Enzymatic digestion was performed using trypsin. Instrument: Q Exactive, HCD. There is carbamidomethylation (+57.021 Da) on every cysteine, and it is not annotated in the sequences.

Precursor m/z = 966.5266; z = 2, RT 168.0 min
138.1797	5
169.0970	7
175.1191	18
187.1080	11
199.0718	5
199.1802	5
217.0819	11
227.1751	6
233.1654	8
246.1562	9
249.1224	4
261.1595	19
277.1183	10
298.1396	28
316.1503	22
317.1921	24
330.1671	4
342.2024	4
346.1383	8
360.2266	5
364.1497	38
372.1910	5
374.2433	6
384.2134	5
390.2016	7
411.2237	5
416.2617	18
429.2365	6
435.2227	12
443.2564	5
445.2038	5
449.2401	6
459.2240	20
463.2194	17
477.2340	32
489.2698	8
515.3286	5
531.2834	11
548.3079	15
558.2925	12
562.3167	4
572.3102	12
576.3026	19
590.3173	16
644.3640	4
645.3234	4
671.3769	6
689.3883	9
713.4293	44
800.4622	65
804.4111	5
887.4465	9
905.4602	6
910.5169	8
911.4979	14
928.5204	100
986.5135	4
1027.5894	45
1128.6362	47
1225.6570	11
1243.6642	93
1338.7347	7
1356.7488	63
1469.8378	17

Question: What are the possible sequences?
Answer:
#1 VSQ[Deamidated]FLLDTVQSPTVVAAR	confident, 99%

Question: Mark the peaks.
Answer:
169.0970	b2-H2O
175.1191	y1
187.1080	b2
199.0718	int SQ[Deamidated]-H2O
199.1802	int LL-CO
217.0819	int SQ[Deamidated]
227.1751	int LL
233.1654	int FL-CO
246.1562	y2
249.1224	int Q[Deamidated]F-CO
261.1595	int FL
277.1183	int Q[Deamidated]F
298.1396	b3-H2O
316.1503	b3
317.1921	y3
330.1671	int LDT
342.2024	int LLD
346.1383	int SQ[Deamidated]F-H2O
364.1497	int SQ[Deamidated]F
374.2433	int FLL
390.2016	int Q[Deamidated]FL
416.2617	y4
429.2365	int LDTV
435.2227	a4
445.2038	b4-H2O
463.2194	b4
477.2340	int SQ[Deamidated]FL
489.2698	int FLLD
515.3286	y5
548.3079	a5
558.2925	b5-H2O
576.3026	b5
671.3769	b6-H2O
689.3883	b6
713.4293	y7
800.4622	y8
804.4111	b7
887.4465	b8-H2O
905.4602	b8
910.5169	y9-H2O
911.4979	y9-NH3
928.5204	y9
986.5135	b9-H2O
1027.5894	y10
1128.6362	y11
1225.6570	y12-H2O
1243.6642	y12
1338.7347	y13-H2O
1356.7488	y13
1469.8378	y14

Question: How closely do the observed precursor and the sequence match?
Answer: The expected m/z is 966.5255, making the error +1.2 ppm.

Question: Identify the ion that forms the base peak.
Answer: For m/z 928.5204, the assignment is y9: the last 9 residues (QSPTVVAAR), charge 1+.

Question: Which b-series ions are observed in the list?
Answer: b2, b3, b4, b5, b6, b7 and b8.

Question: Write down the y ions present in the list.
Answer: y1, y2, y3, y4, y5, y7, y8, y9, y10, y11, y12, y13 and y14.